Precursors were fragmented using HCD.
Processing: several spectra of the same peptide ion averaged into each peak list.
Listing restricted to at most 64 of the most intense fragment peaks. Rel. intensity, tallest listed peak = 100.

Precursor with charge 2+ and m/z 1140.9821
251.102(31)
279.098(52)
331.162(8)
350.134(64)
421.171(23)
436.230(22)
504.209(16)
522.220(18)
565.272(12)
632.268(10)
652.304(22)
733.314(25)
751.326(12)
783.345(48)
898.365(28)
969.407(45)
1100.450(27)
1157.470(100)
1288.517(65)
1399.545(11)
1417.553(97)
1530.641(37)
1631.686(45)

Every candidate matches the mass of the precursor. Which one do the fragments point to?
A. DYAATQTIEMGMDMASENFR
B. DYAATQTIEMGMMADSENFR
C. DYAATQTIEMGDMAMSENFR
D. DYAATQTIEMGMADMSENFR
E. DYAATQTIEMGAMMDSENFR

Answer: D (DYAATQTIEMGMADMSENFR). b and y ions matched: 15 for A, 15 for B, 15 for C, 17 for D and 15 for E.

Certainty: 0.99
Identified fragments:
251.102,a2
279.098,b2
331.162,internal TQT
350.134,b3
421.171,b4
436.230,y3
504.209,b5-H2O
522.220,b5
565.272,y4
632.268,b6-H2O
652.304,y5
733.314,b7-H2O
751.326,b7
783.345,y6
898.365,y7
969.407,y8
1100.450,y9
1157.470,y10
1288.517,y11
1399.545,y12-H2O
1417.553,y12
1530.641,y13
1631.686,y14